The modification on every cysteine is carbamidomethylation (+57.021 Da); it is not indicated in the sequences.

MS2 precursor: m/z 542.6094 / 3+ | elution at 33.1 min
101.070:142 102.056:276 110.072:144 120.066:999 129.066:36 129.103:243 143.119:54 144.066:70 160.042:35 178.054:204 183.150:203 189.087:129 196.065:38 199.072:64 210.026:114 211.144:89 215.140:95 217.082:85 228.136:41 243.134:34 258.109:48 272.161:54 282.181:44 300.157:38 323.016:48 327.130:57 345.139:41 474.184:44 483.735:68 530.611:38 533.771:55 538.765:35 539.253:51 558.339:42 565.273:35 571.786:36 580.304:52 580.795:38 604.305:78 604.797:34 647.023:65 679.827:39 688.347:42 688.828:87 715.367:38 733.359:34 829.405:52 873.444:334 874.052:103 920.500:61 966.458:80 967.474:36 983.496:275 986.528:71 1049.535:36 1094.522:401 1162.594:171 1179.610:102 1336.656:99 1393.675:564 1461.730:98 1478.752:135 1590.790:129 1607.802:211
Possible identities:
#1 DTQEKLNHQLEGLT (confidence 99%)
Modified residues: none | Calculated monoisotopic mass: 1624.8057 Da | Measured neutral mass: 1624.806 Da | Residues whose order the peaks leave open: D1-T2, K5-L6
Marked peaks:
120.066,y1
217.082,b2
345.139,b3
474.184,b4
715.367,b6
829.405,b7
966.458,b8
483.735,b8++
1094.522,b9
604.305,b10++
1336.656,b11
1393.675,b12
102.056,y1-H2O
215.140,y2-H2O
272.161,y3-H2O
199.072,b2-H2O
327.130,b3-H2O
538.765,b9-H2O++
539.253,b9-NH3++
688.828,b12-NH3++
189.087,a2
228.136,int(LN)
243.134,int(LE)
258.109,int(QE)
300.157,int(LEG)
101.070,imm(Q)
110.072,imm(H)

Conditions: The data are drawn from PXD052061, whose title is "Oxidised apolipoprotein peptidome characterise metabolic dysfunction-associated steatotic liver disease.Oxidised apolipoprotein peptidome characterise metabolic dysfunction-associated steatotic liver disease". The sample was obtained from Homo sapiens. Conditions of this sample: material: serum. No protease was added before measurement. The instrument in this experiment was Q Exactive.